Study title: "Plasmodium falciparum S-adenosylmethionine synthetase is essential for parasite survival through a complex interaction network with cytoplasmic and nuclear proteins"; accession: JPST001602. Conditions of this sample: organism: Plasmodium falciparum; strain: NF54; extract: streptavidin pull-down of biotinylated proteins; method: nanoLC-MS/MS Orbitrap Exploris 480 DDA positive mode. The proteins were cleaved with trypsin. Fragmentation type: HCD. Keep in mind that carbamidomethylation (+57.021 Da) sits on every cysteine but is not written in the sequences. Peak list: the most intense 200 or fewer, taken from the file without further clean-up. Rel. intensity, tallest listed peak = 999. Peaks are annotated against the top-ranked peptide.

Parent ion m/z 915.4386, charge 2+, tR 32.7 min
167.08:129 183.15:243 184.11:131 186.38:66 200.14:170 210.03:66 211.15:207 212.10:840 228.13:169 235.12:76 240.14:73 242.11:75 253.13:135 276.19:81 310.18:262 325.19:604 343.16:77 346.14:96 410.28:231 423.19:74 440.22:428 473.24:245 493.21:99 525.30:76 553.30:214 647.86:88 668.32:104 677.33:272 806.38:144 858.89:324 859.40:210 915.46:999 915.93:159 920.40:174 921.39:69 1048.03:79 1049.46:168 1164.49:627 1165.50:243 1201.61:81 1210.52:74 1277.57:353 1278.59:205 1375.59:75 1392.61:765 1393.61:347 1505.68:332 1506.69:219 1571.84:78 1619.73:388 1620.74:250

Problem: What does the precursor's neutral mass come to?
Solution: 1828.863 Da, found by subtracting 1.00728 from the m/z and multiplying the difference by 2.

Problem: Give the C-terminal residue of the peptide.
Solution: Lysine, symbol K.

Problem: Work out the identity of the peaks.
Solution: 310.18 (y2), 473.24 (y3), 677.33 (y5), 806.38 (y6), 920.40 (y7), 1049.46 (y8), 1164.49 (y9), 1277.57 (y10), 1392.61 (y11), 1505.68 (y12), 1619.73 (y13), 858.89 (y14++), 211.15 (b2), 325.19 (b3), 553.30 (b5), 1375.59 (y11-NH3), 183.15 (a2), 525.30 (a5), 184.11 (internal-PN-CO), 200.14 (internal-NI-CO), 212.10 (internal-PN), 228.13 (internal-NI), 343.16 (internal-NID), 440.22 (internal-PNID), 859.40 (y14++ 13C), 1165.50 (y9 13C), 1393.61 (y11 13C), 1506.69 (y12 13C), 1620.74 (y13 13C)

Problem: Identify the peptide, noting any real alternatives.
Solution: IPNIDIDENEGFYYK (prob. 0.99)

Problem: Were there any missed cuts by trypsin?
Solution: Zero.

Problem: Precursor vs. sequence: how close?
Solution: By calculation the m/z is 915.4332, which means an error of +5.8 ppm.

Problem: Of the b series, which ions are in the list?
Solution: b2, b3 and b5.